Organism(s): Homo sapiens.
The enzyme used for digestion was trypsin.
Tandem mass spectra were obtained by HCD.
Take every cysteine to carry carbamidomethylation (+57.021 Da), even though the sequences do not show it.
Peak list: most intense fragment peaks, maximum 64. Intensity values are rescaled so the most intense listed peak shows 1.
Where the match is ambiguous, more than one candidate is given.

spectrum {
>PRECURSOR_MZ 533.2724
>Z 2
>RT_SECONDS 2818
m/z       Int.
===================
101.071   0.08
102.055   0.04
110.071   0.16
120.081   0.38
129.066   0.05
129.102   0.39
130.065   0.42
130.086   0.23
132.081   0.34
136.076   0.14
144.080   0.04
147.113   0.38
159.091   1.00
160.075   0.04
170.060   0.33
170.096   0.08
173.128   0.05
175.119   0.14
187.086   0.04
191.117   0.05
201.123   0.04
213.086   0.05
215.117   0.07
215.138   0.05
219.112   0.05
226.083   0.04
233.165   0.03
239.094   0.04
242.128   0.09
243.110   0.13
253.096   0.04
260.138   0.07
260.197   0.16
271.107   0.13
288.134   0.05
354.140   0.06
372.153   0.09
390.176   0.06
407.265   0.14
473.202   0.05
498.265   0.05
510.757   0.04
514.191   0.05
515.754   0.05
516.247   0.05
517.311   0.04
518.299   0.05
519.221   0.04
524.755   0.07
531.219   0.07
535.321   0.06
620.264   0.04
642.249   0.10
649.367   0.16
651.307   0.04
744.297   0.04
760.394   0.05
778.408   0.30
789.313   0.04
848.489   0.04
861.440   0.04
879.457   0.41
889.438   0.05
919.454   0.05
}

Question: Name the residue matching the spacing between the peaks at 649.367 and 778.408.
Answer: The difference is 129.041, which corresponds to glutamate (E), residue mass 129.043.

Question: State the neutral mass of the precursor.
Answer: Using (m/z − 1.00728) × 2, the mass is 1064.530 Da.

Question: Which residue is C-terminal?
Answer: Lysine, written K.

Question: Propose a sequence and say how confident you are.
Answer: WTENQFLK
Confidence in the match: 99%

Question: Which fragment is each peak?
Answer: 101.071 (imm(Q)), 102.055 (imm(E)), 120.081 (imm(F)), 129.102 (y(1)-H2O), 130.086 (y(1)-NH3), 147.113 (y(1)), 159.091 (imm(W)), 243.110 (internal-NQ), 260.138 (a(2)), 260.197 (y(2)), 288.134 (b(2)), 354.140 (internal-ENQ-H2O), 372.153 (internal-ENQ), 390.176 (internal-NQF), 407.265 (y(3)), 473.202 (internal-TENQ), 514.191 (b(4)-NH3), 517.311 (y(4)-H2O), 518.299 (y(4)-NH3), 519.221 (internal-ENQF), 524.755 (precursor-NH3++), 531.219 (b(4)), 535.321 (y(4)), 642.249 (b(5)-NH3), 649.367 (y(5)), 760.394 (y(6)-H2O), 778.408 (y(6)), 789.313 (b(6)-NH3), 861.440 (y(7)-H2O), 879.457 (y(7))

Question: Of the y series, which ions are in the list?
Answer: y1, y2, y3, y4, y5, y6 and y7.